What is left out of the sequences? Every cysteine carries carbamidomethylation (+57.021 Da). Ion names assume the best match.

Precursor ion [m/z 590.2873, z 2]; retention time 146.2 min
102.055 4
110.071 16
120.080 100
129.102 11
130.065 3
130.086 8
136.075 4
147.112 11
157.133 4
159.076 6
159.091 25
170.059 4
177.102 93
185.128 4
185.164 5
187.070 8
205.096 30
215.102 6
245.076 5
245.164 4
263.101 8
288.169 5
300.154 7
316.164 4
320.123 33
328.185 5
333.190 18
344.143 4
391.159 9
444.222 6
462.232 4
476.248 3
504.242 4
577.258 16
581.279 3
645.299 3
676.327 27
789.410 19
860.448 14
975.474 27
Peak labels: {"imm E": 102.055, "imm F": 120.080, "y1-H2O": 129.102, "y1-NH3": 130.086, "y1": 147.112, "internal AL-CO": 157.133, "internal DA-CO": 159.076, "imm W": 159.091, "a2": 177.102, "internal AL": 185.128, "internal DA": 187.070, "b2": 205.096, "internal VD": 215.102, "internal DE": 245.076, "internal FD": 263.101, "internal DAL": 300.154, "y2-NH3": 316.164, "b3": 320.123, "internal LVD": 328.185, "y2": 333.190, "internal VDE": 344.143, "b4": 391.159, "y3-H2O": 444.222, "y3": 462.232, "a5": 476.248, "b5": 504.242, "y4": 577.258, "precursor-H2O++": 581.279, "y5": 676.327, "y6": 789.410, "y7": 860.448, "y8": 975.474}
Hits:
#1 GFDALVDEWK | 0.99
Modified residues: none
Precursor mass error: -0.6 ppm
Intensity explained: 92%
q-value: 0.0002
Stretches of unproven order: G1-F2

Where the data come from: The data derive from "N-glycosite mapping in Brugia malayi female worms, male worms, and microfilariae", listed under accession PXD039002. The sample was prepared from Brugia malayi. Sample details: material: whole worms; time: adult male; treatment: PNGase F deglycosylation in 18O water; extract: total tryptic peptides (no enrichment). Protease used: trypsin. Spectra from Q Exactive.